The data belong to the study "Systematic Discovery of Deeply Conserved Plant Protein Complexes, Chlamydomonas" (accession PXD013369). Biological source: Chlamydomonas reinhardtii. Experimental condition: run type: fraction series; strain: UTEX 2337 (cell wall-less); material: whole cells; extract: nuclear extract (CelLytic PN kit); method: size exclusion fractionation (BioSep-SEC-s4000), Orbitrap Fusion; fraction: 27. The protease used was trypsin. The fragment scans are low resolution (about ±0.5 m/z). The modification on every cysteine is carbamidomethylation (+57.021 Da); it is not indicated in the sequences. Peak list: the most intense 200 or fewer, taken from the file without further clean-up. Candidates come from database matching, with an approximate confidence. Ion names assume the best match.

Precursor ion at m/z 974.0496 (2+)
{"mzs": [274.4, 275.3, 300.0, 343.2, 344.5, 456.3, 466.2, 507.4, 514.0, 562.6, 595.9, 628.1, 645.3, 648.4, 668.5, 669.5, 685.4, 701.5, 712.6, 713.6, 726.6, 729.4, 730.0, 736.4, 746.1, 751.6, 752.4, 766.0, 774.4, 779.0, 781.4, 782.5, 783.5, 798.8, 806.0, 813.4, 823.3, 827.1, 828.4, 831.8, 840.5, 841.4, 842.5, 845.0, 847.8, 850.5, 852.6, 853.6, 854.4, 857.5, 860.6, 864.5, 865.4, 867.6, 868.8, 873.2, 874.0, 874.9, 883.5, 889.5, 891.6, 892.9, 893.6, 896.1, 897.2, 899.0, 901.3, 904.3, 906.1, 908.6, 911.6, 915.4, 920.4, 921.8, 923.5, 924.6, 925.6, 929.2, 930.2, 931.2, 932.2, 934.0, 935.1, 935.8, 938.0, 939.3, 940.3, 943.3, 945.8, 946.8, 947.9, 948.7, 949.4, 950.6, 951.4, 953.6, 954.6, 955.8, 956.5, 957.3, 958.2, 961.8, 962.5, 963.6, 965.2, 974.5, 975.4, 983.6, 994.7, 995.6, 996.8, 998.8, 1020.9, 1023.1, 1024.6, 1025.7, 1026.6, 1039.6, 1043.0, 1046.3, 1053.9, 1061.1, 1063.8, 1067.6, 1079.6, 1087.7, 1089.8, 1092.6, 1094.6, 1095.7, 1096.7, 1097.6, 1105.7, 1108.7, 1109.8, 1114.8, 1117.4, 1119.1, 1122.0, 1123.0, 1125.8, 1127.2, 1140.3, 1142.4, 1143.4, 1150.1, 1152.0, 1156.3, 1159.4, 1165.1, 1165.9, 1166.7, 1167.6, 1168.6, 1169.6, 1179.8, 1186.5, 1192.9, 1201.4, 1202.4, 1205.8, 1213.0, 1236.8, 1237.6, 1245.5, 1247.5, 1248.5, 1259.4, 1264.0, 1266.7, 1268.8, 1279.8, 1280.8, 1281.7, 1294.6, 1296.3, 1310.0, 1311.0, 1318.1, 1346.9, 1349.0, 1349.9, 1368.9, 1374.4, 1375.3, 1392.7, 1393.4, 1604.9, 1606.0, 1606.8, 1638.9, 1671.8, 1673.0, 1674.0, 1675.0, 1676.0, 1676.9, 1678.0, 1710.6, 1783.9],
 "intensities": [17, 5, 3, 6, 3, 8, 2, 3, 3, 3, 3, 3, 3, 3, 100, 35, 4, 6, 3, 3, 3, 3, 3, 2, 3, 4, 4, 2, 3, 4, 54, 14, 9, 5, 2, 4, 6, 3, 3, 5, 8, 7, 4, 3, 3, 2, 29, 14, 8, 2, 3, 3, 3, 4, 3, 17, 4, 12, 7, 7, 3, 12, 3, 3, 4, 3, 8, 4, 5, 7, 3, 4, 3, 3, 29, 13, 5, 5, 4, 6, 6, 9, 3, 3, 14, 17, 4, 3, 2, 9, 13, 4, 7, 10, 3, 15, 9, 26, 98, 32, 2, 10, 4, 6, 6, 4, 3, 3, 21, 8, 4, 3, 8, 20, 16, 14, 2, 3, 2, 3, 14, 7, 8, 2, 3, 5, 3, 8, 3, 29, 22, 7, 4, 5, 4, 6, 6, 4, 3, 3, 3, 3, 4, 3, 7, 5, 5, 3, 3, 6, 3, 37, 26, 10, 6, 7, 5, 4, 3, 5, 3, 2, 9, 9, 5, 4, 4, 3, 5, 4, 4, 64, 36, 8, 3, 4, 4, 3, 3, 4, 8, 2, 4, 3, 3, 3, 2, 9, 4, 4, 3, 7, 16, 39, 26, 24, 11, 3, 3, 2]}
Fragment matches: y4+ = 456.3, y6+ = 668.5, y6+ isotope = 669.5, b7+ = 712.6, y7+ = 781.4, y7+ isotope = 782.5, b9+ = 840.5, y8+ = 852.6, y8+ isotope = 853.6, y9+ = 923.5, y9+ isotope = 924.6, b10+ = 953.6, b10+ isotope = 954.6, y10+ = 994.7, y10+ isotope = 995.6, b11+ = 1024.6, b12+ = 1095.7, b12+ isotope = 1096.7, b13+ = 1166.7, b13+ isotope = 1167.6, b14+ = 1279.8, b14+ isotope = 1280.8, b17+ = 1604.9, b17+ isotope = 1606.0, y17-H2O+ = 1674.0, b18+ = 1676.0, b18+ isotope = 1676.9
Ranked matches:
1. AALDEVLGALAAALPDLAPR - firm, 99%
Monoisotopic mass: 1946.0837 Da
Precursor mass error: +0.5 ppm
Intensity explained: 40%
Bond coverage: 10 of 19
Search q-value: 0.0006
Species: Chlamydomonas reinhardtii
Observed mass: 1946.085 Da
Residues the ladder does not order: A1-L7, G8-A9, P15-D16, P19-R20